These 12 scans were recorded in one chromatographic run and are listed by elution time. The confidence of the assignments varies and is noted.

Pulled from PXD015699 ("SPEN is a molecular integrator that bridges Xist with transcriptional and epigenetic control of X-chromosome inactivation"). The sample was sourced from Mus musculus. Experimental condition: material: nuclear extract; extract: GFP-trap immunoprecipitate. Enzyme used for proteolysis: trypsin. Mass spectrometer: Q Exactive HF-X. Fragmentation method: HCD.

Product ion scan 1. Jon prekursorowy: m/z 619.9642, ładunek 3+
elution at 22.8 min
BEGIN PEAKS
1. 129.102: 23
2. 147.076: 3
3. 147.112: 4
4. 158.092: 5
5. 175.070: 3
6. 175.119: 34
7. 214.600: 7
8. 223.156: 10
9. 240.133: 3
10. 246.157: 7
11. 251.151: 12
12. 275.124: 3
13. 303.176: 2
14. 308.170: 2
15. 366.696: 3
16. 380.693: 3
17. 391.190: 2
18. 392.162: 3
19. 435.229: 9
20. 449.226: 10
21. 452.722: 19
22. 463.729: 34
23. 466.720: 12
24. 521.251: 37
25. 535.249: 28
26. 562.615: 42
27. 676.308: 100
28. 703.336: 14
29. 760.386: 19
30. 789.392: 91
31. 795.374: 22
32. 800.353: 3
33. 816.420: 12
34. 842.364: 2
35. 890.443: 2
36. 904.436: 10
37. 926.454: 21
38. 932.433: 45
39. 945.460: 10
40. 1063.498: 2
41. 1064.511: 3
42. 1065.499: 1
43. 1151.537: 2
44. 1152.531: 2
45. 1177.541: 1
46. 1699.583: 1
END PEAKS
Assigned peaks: 158.092 (y1-17), 175.119 (y1), 223.156 (int(HL-28)), 251.151 (int(HL)), 275.124 (int(HH)), 308.170 (int(HLG)), 391.190 (y3), 463.729 (y8^2), 466.720 (b9^2), 535.249 (b10^2), 562.615 (y15^3), 676.308 (y6), 789.392 (y7), 795.374 (b8), 904.436 (a9), 926.454 (y8), 932.433 (b9)
ID: GDTRGPPNHHLGPMSER
Reliability: fairly confident
Also possible: nothing close
Modifications: none
Calculated monoisotopic mass: 1856.8700 Da
Mass error: +0.4 ppm
Source protein: pre-mRNA 3' end processing protein WDR33 (Wdr33, Q8K4P0)
Order not shown by the fragments: G1-D2, T3-N8, G12-M14, S15-E16

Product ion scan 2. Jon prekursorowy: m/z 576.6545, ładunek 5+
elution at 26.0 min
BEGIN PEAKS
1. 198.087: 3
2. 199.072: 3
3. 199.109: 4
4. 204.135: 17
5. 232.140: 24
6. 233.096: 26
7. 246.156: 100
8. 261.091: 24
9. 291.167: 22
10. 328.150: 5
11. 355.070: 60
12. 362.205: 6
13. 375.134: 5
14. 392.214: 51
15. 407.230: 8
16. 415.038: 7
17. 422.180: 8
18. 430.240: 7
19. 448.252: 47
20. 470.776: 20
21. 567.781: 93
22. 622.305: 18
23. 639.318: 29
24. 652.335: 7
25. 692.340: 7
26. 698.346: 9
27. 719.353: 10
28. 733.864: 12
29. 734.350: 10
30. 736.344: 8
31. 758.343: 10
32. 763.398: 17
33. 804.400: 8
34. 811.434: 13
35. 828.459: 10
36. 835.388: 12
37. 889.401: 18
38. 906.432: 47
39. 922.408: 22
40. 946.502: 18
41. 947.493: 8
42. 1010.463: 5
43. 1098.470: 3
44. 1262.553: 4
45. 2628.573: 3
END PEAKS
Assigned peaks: 204.135 (y2), 233.096 (a2), 261.091 (b2), 291.167 (y3), 328.150 (int(PET)), 375.134 (b3), 392.214 (y4), 622.305 (y6), 736.344 (y7)
ID: MENCLGDSRHEAEKPETSENTETSGK
Reliability: fairly confident
Also possible: nothing close
Modifications: none
Calculated monoisotopic mass: 2878.2345 Da
Mass error: +0.6 ppm
Source protein: LIM domain and actin-binding protein 1 (Lima1, Q9ERG0)
Order not shown by the fragments: M1-E2, C4-E19, T21-E22, G25-K26

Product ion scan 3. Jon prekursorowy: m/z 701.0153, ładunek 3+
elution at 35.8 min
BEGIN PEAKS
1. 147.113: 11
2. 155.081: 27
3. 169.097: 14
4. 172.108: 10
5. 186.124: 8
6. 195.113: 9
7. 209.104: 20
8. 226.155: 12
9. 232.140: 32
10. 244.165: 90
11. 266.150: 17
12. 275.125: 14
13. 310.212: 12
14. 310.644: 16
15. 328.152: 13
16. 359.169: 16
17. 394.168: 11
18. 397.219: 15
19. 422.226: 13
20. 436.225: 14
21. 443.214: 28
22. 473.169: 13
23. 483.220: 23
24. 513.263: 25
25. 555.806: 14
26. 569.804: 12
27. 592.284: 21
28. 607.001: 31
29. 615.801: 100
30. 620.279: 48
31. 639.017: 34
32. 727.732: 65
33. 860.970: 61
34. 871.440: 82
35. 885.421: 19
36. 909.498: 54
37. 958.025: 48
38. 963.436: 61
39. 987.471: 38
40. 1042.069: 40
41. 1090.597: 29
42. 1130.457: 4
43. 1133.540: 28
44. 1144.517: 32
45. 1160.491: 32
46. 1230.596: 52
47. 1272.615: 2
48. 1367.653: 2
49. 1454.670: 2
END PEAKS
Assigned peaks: 169.097 (b2-17), 186.124 (b2), 232.140 (y2), 436.225 (b9^2), 513.263 (b11^2), 569.804 (b12^2), 615.801 (y12^2), 871.440 (b9), 885.421 (y17-18^2), 963.436 (y9), 1133.540 (y11), 1230.596 (y12), 1367.653 (y13)
ID: KGAGLGYSHPGLGSSEEIEGR
Reliability: fairly confident
Also possible: nothing close
Modifications: none
Calculated monoisotopic mass: 2100.0236 Da
Mass error: +0.2 ppm
Source protein: RNA binding motif protein 6 (Rbm6, S4R1W5)
Order not shown by the fragments: K1-G2, A3-S8, G13-E19, G20-R21

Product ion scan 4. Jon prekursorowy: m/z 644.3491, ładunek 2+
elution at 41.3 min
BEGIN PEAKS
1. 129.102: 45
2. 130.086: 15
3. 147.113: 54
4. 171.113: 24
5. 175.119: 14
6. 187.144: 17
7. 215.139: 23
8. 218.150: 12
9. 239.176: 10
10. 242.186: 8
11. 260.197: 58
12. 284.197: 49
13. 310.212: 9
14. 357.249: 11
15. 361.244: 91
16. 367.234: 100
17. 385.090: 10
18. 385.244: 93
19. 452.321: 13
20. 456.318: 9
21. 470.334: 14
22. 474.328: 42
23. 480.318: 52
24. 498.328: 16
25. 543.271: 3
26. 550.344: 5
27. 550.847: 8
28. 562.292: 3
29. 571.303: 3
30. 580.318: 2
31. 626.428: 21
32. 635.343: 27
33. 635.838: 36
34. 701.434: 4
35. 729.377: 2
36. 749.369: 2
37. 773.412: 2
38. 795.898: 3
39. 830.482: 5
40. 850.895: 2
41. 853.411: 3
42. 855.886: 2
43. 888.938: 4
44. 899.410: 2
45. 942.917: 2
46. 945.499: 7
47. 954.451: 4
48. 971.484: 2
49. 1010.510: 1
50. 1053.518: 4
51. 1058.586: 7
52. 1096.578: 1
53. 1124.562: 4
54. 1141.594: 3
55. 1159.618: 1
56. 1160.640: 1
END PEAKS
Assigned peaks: 129.102 (y1-18), 130.086 (y1-17), 147.113 (y1), 218.150 (y2), 562.292 (b10-18^2), 571.303 (b10^2), 580.318 (y10^2), 635.343 (prec-18^2), 635.838 (prec-17^2), 701.434 (y6), 830.482 (y7), 945.499 (y8), 954.451 (b8-17), 971.484 (b8), 1053.518 (b9-17), 1058.586 (y9), 1124.562 (b10-17), 1141.594 (b10), 1159.618 (y10)
ID: QTLDELRDVAK
Reliability: confident
Also possible: nothing close
Modifications: none
Calculated monoisotopic mass: 1286.6830 Da
Mass error: +0.5 ppm
Source protein: S1 RNA-binding domain-containing protein 1 (Srbd1, Q497V5)
Order not shown by the fragments: L6-D8

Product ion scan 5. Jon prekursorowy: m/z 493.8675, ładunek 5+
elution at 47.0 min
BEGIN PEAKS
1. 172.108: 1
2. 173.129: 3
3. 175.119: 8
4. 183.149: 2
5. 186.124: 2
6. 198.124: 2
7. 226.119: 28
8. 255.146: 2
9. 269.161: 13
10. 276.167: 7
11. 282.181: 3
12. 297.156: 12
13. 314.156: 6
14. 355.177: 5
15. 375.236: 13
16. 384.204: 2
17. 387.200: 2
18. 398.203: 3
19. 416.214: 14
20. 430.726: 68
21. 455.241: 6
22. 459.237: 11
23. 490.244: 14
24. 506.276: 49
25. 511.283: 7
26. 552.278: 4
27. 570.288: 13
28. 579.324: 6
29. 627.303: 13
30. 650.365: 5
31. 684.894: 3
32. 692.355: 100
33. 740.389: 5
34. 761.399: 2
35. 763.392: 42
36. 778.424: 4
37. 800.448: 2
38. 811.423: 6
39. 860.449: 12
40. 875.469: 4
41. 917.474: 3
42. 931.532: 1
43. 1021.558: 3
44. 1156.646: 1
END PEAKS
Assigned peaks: 175.119 (y1), 198.124 (b2-18), 255.146 (y2-17), 269.161 (b3-18), 282.181 (int(PLA)), 314.156 (y5^2), 398.203 (b8^2), 416.214 (b4), 490.244 (y4), 511.283 (y9^2), 552.278 (b6-18), 570.288 (b6), 579.324 (int(PRPLD)), 627.303 (y5), 740.389 (y6), 800.448 (y14^2), 811.423 (y7), 1021.558 (y9)
ID: KSAEPGPQAPRPLDPLALHSMPR
Reliability: fairly confident
Also possible: nothing close
Modifications: none
Calculated monoisotopic mass: 2464.3009 Da
Mass error: +0.1 ppm
Source protein: E3 SUMO-protein ligase PIAS4 (Pias4, Q9JM05)
Order not shown by the fragments: K1-E4, P5-G6, P7-Q8, P10-D14, P15-L16, S20-P22
Probable second peptide in the scan: AGPAWMVTR [z=2] - 226.119 (b3), 276.167 (y2), 297.156 (b4), 375.236 (y3), 506.276 (y4), 692.355 (y5), 763.392 (y6), 860.449 (y7)

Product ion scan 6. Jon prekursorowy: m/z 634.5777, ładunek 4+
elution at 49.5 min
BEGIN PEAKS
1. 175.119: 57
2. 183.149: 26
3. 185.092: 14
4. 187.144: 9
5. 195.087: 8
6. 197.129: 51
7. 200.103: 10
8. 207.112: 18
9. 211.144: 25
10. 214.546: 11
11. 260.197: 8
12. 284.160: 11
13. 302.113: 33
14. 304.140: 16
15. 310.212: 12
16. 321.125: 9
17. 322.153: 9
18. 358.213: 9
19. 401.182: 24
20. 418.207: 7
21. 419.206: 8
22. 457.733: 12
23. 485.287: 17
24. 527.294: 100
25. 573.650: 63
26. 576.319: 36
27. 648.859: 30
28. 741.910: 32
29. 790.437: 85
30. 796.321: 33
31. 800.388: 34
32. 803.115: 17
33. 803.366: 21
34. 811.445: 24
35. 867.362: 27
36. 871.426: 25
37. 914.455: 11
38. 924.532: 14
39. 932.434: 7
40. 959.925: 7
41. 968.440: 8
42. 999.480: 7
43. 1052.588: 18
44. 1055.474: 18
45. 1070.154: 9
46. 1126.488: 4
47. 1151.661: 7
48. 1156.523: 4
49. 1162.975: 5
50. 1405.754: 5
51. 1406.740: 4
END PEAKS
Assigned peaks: 175.119 (y1), 200.103 (int(GAA)), 576.319 (y10^2), 800.388 (b8), 811.445 (y7), 871.426 (b9), 924.532 (y8), 999.480 (b11), 1052.588 (y9), 1151.661 (y10)
ID: VSREEGAAAAGAADQVQLHSELLGR
Reliability: fairly confident
Also possible: nothing close
Modifications: none
Calculated monoisotopic mass: 2534.2837 Da
Mass error: -0.8 ppm
Source protein: Homeobox protein SIX4 (Six4, Q61321)
Order not shown by the fragments: V1-A8, A10-G11, A12-Q15, H19-G24

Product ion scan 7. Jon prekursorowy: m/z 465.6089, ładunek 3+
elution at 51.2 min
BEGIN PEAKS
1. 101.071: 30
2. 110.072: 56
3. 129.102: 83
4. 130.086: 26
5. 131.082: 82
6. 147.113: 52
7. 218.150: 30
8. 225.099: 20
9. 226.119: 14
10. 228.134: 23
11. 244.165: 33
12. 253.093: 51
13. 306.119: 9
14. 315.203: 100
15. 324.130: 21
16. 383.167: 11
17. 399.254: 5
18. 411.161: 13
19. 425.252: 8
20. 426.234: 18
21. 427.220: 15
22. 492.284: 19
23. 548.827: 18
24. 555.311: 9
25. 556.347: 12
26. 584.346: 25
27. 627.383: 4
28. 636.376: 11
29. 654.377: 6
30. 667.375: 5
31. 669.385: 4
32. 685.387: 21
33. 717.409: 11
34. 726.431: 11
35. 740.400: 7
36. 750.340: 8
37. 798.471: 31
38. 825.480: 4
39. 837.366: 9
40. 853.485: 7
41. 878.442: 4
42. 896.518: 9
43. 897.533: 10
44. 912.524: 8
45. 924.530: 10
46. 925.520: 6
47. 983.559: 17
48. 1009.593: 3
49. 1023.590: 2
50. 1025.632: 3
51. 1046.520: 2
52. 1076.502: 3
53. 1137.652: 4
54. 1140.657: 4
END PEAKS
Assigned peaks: 101.071 (a2), 129.102 (y1-18), 130.086 (y1-17), 147.113 (y1), 228.134 (b3), 244.165 (y2), 399.254 (y8^2), 492.284 (y10^2), 548.827 (y11^2), 584.346 (y12^2), 912.524 (y9), 924.530 (b10), 983.559 (y10)
ID: GAVAIADAVRGGLPK
Reliability: confident
Also possible: nothing close
Modifications: none
Calculated monoisotopic mass: 1393.8041 Da
Mass error: +0.5 ppm
Source protein: Ran GTPase-activating protein 1 (Rangap1, P46061)
Order not shown by the fragments: G1-V3, A8-R10, G11-L13
Probable second peptide in the scan: SADHPTLDKVLELQPAK [z=4] - 218.150 (y2), 315.203 (y3), 411.161 (b4), 556.347 (y5), 685.387 (y6), 798.471 (y7), 1025.632 (y9), 1140.657 (y10)

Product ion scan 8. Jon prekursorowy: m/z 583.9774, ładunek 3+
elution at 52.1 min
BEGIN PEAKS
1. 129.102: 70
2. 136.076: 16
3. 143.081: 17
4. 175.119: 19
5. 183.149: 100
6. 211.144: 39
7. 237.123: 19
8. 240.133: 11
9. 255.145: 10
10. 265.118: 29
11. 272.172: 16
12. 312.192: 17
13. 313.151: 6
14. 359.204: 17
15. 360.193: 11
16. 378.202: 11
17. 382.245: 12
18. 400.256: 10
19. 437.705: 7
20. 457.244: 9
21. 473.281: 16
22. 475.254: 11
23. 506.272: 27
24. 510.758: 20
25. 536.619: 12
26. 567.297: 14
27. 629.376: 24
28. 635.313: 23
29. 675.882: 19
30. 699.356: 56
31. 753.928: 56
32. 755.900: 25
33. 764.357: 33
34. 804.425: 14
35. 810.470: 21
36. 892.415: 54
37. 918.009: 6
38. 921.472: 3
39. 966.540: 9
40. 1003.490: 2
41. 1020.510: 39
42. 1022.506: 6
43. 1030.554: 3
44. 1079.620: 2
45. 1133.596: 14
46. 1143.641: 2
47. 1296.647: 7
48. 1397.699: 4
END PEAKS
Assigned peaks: 136.076 (Imm-Y), 143.081 (b2), 175.119 (y1), 183.149 (int(PL-28)), 211.144 (int(PL)), 237.123 (int(TY-28)), 240.133 (b3), 255.145 (y2-17), 265.118 (int(TY)), 272.172 (y2), 312.192 (int(PLT)), 359.204 (y3), 360.193 (int(LTY-18)), 378.202 (int(LTY)), 437.705 (y7-18^2), 475.254 (int(PLTY)), 506.272 (y4), 510.758 (y8^2), 536.619 (y13^3), 567.297 (y9^2), 635.313 (y5), 699.356 (y11^2), 755.900 (y12^2), 764.357 (y6), 804.425 (y13^2), 892.415 (y7), 1003.490 (y8-17), 1020.510 (y8), 1133.596 (y9), 1296.647 (y10), 1397.699 (y11)
ID: AAPLTYIKQEEFSPR
Reliability: confident
Also possible: nothing close
Modifications: none
Calculated monoisotopic mass: 1748.9097 Da
Mass error: +0.4 ppm
Source protein: Nuclear receptor corepressor 1 (Ncor1, Q60974)
Order not shown by the fragments: none

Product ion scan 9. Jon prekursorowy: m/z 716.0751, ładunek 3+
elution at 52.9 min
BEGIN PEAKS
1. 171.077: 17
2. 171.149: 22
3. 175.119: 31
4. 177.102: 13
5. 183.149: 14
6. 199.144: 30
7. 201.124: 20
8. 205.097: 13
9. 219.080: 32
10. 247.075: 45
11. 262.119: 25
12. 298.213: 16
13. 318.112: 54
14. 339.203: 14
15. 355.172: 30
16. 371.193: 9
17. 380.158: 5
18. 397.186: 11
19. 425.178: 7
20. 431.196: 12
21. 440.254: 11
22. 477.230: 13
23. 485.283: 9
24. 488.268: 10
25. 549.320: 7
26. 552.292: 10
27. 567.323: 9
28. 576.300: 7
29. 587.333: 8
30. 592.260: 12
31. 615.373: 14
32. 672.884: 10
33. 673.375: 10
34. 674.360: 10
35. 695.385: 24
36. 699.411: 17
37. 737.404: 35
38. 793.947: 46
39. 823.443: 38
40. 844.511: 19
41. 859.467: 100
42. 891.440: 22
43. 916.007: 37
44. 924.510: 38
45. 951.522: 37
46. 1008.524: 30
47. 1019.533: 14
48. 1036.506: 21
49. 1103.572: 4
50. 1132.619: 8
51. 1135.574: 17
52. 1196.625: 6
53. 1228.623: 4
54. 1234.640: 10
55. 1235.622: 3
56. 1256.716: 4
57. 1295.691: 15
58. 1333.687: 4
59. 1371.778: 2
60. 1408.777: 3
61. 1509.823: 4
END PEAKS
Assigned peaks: 477.230 (y4), 576.300 (y5), 891.440 (y8), 916.007 (y16-17^2), 924.510 (y16^2), 1019.533 (y9), 1132.619 (y10), 1295.691 (y11), 1408.777 (y12), 1509.823 (y13)
ID: GLKPIQTIYLKDSLVSNEK
Reliability: fairly confident
Also possible: nothing close
Modifications: none
Calculated monoisotopic mass: 2145.2045 Da
Mass error: -0.5 ppm
Source protein: Dual specificity protein kinase TTK (Ttk, P35761)
Order not shown by the fragments: G1-K3, P4-Q6, D12-L14, S16-K19
Probable second peptide in the scan: GFGYGQGAGALVHAQ [z=2] - 205.097 (b2), 262.119 (b3), 355.172 (y3), 567.323 (y5), 695.385 (y7), 823.443 (y9), 1008.524 (y11)

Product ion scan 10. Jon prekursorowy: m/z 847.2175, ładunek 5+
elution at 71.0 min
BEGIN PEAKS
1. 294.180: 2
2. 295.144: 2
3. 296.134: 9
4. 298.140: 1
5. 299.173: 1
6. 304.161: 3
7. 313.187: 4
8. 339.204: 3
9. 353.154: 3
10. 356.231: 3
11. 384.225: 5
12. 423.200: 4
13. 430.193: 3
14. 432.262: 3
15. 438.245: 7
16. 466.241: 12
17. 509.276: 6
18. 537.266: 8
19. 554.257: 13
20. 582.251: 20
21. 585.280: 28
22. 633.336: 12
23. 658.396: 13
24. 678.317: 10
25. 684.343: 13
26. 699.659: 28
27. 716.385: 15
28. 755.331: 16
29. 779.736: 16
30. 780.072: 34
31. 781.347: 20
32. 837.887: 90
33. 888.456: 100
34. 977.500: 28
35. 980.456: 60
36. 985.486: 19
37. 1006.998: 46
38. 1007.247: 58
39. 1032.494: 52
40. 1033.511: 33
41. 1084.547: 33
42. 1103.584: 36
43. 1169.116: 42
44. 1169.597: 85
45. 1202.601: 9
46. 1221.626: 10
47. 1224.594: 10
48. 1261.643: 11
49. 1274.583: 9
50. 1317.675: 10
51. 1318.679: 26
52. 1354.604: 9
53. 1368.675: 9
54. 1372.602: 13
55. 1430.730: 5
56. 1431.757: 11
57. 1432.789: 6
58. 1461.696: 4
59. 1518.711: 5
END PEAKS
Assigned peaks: 296.134 (b3), 353.154 (b4), 438.245 (a5), 466.241 (b5), 633.336 (y5), 678.317 (b7), 888.456 (y8), 1103.584 (y10), 1221.626 (y21^2), 1430.730 (y13)
ID: AHSGLPDNRAYGETSPHTFQLDLFFNNVSKPSAPVFDR
Reliability: tentative
Also possible: nothing close

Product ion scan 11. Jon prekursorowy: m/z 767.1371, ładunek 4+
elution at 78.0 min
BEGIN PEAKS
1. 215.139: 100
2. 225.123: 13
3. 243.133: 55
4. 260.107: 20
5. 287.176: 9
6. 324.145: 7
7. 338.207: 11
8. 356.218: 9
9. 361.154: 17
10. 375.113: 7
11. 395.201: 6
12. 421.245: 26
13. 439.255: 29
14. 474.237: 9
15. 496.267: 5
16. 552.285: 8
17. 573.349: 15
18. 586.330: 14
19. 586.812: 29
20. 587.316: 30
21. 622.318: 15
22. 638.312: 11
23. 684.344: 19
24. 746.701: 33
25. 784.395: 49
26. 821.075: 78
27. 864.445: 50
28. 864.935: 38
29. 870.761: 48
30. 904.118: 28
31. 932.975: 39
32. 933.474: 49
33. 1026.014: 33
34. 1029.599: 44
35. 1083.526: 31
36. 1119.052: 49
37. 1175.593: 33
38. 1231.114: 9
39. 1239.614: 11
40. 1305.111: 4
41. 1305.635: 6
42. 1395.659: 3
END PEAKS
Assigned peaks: 215.139 (a2), 225.123 (b2-18), 243.133 (b2), 260.107 (int(MQ)), 287.176 (y4^2), 324.145 (int(WH)), 338.207 (b3-18), 356.218 (b3), 361.154 (int(TMQ)), 439.255 (b4-18), 474.237 (int(LTMQ)), 573.349 (y4), 586.812 (y9^2), 587.316 (y9^2 13C), 622.318 (y15^3), 684.344 (y16^3), 864.445 (y14^2), 904.118 (y22^3), 932.975 (y15^2), 933.474 (y15^2 13C), 1026.014 (y16^2), 1083.526 (y17^2), 1119.052 (y18^2), 1175.593 (y19^2), 1231.114 (y20-17^2), 1239.614 (y20^2)
ID: ELLTMQLADWHQLQADSFIHDERLR
Reliability: fairly confident
Also possible: nothing close
Modifications: none
Calculated monoisotopic mass: 3064.5189 Da
Mass error: +0.1 ppm
Source protein: Nuclear pore complex protein Nup98-Nup96 (Nup98, Q6PFD9)
Order not shown by the fragments: E1-L2, T4-M5, Q12-D16, S17-D21, E22-R25

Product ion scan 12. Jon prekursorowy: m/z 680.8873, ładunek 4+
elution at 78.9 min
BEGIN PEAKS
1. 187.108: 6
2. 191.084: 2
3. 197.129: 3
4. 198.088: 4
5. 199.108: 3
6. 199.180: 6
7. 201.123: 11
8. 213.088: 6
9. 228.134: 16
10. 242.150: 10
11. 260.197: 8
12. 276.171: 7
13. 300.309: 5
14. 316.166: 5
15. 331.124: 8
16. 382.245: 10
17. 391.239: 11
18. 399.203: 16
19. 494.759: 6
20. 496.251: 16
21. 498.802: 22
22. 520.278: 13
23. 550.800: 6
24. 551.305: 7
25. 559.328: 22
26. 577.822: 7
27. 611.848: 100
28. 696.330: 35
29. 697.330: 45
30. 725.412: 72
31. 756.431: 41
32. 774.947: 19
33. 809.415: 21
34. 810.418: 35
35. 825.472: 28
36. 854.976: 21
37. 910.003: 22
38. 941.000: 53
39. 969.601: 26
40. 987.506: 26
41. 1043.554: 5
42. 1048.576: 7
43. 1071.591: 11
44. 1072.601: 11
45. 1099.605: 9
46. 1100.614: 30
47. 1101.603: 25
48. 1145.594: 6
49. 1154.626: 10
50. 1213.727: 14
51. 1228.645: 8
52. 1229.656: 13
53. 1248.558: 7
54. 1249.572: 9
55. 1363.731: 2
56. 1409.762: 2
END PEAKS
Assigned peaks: 197.129 (int(VP)), 201.123 (int(TV)), 228.134 (b3), 276.171 (int(FK)), 316.166 (int(PAF)), 382.245 (int(KPGV)), 498.802 (y9^2), 559.328 (y4), 577.822 (b12-18^2), 611.848 (y11^2), 725.412 (y13^2), 756.431 (b8), 774.947 (y14^2), 825.472 (y15^2), 1071.591 (b11), 1072.601 (b22-18^2), 1100.614 (y21-18^2), 1154.626 (b12-18)
ID: GGIFKPGVPAFTVVQPEGPLAVLRDR
Reliability: fairly confident
Also possible: nothing close
Modifications: none
Calculated monoisotopic mass: 2719.5174 Da
Mass error: +1.0 ppm
Source protein: Folylpolyglutamate synthase, mitochondrial (Fpgs, P48760)
Order not shown by the fragments: G1-I3, F4-V8, P9-F11, V14-Q15, P16-E17, G18-V22, L23-R26